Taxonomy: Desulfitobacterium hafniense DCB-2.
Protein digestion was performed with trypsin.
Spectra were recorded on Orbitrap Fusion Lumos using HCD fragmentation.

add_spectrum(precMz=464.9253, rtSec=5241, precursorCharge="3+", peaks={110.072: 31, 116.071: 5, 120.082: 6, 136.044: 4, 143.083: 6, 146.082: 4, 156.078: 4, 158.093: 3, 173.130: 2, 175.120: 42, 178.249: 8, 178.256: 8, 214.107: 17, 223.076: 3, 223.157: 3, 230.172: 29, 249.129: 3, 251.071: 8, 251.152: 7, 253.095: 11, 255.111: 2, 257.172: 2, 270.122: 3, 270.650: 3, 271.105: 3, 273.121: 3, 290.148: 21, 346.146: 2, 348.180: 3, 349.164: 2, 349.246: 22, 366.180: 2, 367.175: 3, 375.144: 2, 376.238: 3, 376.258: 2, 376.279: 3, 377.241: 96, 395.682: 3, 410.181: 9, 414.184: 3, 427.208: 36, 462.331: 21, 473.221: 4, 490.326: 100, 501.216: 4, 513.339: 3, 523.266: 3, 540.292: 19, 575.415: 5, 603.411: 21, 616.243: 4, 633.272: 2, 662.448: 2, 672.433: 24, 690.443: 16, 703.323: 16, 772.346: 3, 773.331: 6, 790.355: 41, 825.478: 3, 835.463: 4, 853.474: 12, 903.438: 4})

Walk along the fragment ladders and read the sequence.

With m/z 464.9253 and charge 3+, the precursor has a neutral mass of 1391.754 Da.

y ions in order from the C-terminus, measured from water plus a proton (19.018):
y1 175.120: +156.102 = R
y2 290.148: +115.028 = D
y3 427.208: +137.060 = H
y4 540.292: +113.084 = L/I
y5 703.323: +163.031 = M(+31.99)
y6 790.355: +87.032 = S
y7 903.438: +113.083 = L/I
From the last y ion to the whole peptide (MH+): 489.32 = a gap that could be F + L/I, after taking off the terminal +229.16

Reading from the N-terminal end, the b series starts at a proton (1.007):
b1 377.241: +376.234 = F with the terminal +229.16
b2 490.326: +113.085 = L/I
b3 603.411: +113.085 = L/I
b4 690.443: +87.032 = S
b5 853.474: +163.031 = M(+31.99)

Answer: the peptide is [+229.1629]-FLISM[+31.9898]LHDR, with calculated mass 1391.743 Da. Caveat: nothing in these steps tells L from I.

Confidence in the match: 90%
Identified fragments: 110.07: imm H; 120.08: imm F; 158.09: y1-NH3; 175.12: y1; 214.11: y3^2+; 223.08: internal SM[+31.9898]-CO; 223.16: internal LH-CO; 230.17: cleaved tag; 251.07: internal SM[+31.9898]; 251.15: internal LH; 253.10: internal HD; 270.65: y4^2+; 273.12: y2-NH3; 290.15: y2; 349.25: a1; 366.18: internal LHD; 377.24: b1; 395.68: y6^2+; 410.18: y3-NH3; 414.18: internal M[+31.9898]LH; 427.21: y3; 462.33: a2; 490.33: b2; 501.22: internal SM[+31.9898]LH; 523.27: y4-NH3; 540.29: y4; 575.42: a3; 603.41: b3; 662.45: a4; 672.43: b4-H2O; 690.44: b4; 703.32: y5; 772.35: y6-H2O; 773.33: y6-NH3; 790.36: y6; 825.48: a5; 835.46: b5-H2O; 853.47: b5; 903.44: y7